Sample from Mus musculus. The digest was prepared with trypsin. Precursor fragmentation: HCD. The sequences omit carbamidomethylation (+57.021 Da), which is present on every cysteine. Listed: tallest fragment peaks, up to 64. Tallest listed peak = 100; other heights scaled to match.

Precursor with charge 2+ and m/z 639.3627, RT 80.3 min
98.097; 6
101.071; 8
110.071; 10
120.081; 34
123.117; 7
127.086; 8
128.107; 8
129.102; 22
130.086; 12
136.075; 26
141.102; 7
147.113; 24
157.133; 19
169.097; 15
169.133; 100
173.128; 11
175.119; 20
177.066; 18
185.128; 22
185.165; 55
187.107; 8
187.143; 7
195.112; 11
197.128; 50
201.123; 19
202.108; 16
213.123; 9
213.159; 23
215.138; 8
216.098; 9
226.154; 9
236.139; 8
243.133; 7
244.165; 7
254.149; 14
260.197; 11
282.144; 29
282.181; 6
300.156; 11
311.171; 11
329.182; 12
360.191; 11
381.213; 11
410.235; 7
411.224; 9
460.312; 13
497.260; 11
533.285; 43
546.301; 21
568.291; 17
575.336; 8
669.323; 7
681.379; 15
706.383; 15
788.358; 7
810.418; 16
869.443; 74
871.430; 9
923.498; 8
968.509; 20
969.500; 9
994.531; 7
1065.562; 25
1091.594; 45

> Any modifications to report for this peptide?
Yes, it is modified: deamidation on N7.

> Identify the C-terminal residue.
K (lysine).

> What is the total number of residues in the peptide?
It has 11 residues.

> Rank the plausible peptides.
VLPVYMN[Deamidated]SLLK
Certainty: 0.99

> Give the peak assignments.
129.102 [y1-H2O], 130.086 [y1-NH3], 136.075 [immonium Y], 147.113 [y1], 185.165 [a2], 213.159 [b2], 260.197 [y2], 360.191 [int PVY], 460.312 [y4], 533.285 [y9(2+)], 575.336 [y5], 706.383 [y6], 869.443 [y7], 968.509 [y8], 1065.562 [y9]